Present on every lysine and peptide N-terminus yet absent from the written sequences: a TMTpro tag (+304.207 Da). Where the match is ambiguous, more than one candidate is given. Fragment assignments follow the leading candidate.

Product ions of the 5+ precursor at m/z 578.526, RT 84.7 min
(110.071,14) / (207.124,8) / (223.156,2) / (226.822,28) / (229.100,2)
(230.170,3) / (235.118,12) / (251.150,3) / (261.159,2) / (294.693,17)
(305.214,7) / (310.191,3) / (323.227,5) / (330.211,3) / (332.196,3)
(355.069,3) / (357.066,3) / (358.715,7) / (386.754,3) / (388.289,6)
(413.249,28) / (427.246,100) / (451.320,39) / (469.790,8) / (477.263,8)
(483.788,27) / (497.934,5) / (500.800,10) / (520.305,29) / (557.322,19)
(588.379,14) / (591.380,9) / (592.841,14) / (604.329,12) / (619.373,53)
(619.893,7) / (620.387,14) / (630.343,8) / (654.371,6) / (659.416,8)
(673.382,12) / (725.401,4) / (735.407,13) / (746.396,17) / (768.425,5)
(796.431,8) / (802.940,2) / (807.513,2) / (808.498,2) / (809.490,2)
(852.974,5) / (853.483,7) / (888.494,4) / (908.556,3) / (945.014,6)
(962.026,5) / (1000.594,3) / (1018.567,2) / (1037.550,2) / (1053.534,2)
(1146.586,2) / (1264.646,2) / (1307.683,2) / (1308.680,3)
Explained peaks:
  110.071 Imm-H
  207.124 internal PH-CO
  223.156 internal HI-CO
  229.100 internal PM
  235.118 internal PH
  251.150 internal HI
  261.159 internal IF
  294.693 y2++
  305.214 whole tag
  330.211 y3++
  332.196 internal IFA
  386.754 y4++
  427.246 b5++
  451.320 y1
  483.788 b6++
  500.800 y6++
  520.305 b2
  557.322 b7++
  588.379 y2
  591.380 a3
  592.841 b8++
  619.373 b3
  659.416 y3
  746.396 b11++
  796.431 y12++
  802.940 b12++
  852.974 y13++
  853.483 b5
  888.494 y14++
  945.014 b15++
  962.026 y15++
  1000.594 y6
  1018.567 y16++
Assignment: TNVPHIFAIGDIVGQPMLAHK with a sodium ion in place of a proton (+21.982 Da) (unlocalised) (confidence 90%)
Observed mass: 2887.594 Da

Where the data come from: Proteins were cut into peptides with trypsin. Instrument for these spectra: Orbitrap Fusion Lumos.